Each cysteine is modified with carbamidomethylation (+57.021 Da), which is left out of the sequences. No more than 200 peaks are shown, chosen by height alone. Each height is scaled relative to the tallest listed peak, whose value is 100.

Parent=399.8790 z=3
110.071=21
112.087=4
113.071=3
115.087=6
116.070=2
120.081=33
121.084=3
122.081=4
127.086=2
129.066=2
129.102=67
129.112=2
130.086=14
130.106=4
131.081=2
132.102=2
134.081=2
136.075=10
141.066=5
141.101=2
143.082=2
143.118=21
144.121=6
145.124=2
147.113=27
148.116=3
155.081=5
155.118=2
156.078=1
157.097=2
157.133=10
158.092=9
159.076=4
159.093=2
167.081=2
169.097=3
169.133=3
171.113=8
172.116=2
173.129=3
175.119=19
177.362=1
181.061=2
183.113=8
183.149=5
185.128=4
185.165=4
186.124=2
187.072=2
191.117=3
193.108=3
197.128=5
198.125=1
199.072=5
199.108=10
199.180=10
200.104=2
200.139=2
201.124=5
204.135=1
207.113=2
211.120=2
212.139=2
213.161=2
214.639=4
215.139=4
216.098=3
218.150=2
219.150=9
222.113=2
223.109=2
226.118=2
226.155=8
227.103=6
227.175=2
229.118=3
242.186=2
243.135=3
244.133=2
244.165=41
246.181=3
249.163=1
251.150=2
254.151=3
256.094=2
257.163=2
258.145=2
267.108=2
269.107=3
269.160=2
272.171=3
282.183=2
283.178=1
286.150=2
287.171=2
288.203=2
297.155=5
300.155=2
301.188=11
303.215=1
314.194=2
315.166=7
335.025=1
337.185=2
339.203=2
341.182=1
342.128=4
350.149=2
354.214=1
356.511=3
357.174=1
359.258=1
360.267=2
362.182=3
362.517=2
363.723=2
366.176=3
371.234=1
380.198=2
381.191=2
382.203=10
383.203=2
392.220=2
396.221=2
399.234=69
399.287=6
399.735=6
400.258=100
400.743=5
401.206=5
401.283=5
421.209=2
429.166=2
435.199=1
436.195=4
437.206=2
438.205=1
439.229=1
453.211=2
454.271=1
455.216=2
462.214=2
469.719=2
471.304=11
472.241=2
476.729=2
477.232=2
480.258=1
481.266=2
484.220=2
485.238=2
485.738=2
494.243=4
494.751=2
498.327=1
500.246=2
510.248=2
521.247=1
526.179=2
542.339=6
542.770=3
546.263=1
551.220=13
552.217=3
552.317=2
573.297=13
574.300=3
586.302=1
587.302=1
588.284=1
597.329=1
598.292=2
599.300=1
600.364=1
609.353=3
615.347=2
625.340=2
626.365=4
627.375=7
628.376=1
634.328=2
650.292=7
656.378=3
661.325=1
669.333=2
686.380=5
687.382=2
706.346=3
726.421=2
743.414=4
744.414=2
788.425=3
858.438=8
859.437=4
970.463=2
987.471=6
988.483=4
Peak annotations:
129.102	y1-H2O
244.165	y2
147.113	y1
130.086	y1-NH3
471.304	y4
226.155	y2-H2O
858.438	y8
542.339	y5
987.471	y9
183.149	a2
743.414	y7
859.437	y8 iso1
342.128	int PED
494.243	y9++
112.087	immonium R-NH3
130.106	y1-H2O iso1
988.483	y9 iso1
656.378	y6
148.116	y1 iso1
542.770	y10++
362.182	y10+++
485.238	y9-H2O++
362.517	y10+++ iso1
437.206	b4-H2O
455.216	b4
970.463	y9-NH3
421.209	y8-NH3++
129.112	immonium R
485.738	y9-H2O++ iso1
744.414	y7 iso1
454.271	y4-NH3
438.205	b4-H2O iso1
Best candidate: LPEDSNAARPK, probability 0.99
Mods: none
Chemical formula: C50H84N16O18
Theoretical neutral mass: 1196.6149 Da
Precursor mass error: +0.2 ppm
Intensity explained: 25%
Cleavages seen: 9 of 10
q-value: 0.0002
Precursor neutral mass: 1196.615 Da
Stretches of unproven order: A8-R9

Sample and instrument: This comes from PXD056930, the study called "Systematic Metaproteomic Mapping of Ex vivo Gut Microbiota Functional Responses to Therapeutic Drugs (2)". Conditions of this sample: organism: human gut metagenome; material: feces (ex vivo cultured gut microbiota). Digestion enzyme: trypsin. Fragmentation: HCD; instrument: Orbitrap Exploris 480.